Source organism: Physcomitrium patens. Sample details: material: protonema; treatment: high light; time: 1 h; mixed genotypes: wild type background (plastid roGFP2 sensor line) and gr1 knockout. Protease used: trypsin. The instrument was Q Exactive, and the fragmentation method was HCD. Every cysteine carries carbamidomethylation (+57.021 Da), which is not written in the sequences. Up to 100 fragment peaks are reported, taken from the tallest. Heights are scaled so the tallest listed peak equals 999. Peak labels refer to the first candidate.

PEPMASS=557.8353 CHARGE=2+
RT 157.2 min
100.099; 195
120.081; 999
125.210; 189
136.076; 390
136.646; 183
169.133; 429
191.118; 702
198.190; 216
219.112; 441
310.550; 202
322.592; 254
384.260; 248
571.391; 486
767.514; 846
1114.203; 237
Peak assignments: 571.391 y5 | 767.514 y7 +PV | 384.260 y7++ | 219.112 b2 +AF | 191.118 a2 | 120.081 F immonium
Candidates:
- AFEPVLLLGR, probability 90%
Elemental formula: C53H87N13O13 | Error: +1.3 ppm | Matched intensity: 62% | Residues the ladder does not order: A1-F2, P4-V5, L6-R10